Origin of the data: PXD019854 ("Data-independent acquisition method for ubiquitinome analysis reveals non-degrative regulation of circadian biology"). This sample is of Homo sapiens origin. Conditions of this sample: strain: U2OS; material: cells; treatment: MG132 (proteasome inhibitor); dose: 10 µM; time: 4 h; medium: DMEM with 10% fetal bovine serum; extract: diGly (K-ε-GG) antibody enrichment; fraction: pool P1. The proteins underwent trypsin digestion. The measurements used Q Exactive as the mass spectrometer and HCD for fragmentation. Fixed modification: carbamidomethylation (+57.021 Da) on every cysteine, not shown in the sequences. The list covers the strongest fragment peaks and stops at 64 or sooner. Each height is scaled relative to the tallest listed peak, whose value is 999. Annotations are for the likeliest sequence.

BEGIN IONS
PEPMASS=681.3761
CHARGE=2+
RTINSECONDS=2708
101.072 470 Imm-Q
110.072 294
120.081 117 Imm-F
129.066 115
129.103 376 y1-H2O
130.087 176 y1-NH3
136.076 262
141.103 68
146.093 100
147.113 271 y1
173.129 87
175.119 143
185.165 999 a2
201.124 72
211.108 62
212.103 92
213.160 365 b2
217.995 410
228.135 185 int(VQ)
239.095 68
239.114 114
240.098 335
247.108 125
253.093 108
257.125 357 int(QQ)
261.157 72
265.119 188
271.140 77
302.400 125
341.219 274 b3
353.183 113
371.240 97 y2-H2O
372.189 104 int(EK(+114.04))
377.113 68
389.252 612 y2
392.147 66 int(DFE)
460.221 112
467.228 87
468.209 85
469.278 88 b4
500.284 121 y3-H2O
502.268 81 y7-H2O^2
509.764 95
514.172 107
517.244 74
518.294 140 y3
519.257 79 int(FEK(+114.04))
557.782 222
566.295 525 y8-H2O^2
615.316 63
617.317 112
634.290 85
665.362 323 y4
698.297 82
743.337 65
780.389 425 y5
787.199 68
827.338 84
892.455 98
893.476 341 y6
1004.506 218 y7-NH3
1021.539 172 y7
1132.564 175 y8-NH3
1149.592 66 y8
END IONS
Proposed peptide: IVQQLDFEK(+114.04)K
Confidence: confident
Formula: C61H100N16O19; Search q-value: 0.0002; Taxon: Homo sapiens; Neutral mass: 1360.738 Da